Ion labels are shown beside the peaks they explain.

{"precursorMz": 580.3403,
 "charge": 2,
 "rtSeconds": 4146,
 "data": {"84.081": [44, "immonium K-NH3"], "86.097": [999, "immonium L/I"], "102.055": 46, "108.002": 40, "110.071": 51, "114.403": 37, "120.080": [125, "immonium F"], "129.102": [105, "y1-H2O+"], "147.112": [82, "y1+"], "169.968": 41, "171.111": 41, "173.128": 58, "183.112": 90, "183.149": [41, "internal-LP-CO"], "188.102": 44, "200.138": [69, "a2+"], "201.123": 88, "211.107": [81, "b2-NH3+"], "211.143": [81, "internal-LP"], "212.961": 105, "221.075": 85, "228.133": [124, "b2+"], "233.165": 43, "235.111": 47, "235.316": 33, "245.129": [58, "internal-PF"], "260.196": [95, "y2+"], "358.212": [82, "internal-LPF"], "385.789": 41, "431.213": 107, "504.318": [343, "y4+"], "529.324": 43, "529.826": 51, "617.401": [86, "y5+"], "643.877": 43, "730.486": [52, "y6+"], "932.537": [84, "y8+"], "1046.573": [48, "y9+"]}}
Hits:
1) INSDLLPFIK (very strong)
Molecular formula: C55H90N12O15
Precursor error: +1.0 ppm
Matched intensity: 70%
Backbone bonds with an ion: 7 of 9
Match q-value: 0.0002
Source protein: Decaprenyl diphosphate synthase subunit 2 (PDSS2, A0AAA9TEG6)
Residues: 299-308
Taxon: Bos taurus

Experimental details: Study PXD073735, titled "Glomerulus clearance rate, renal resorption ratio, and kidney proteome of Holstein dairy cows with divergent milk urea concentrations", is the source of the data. The sample was taken from Bos taurus. Sample conditions: strain: German Holstein; material: kidney cortex and medulla; medium: total mixed ration, 15% crude protein. Proteins were proteolysed with trypsin. MS instrument: Q Exactive HF.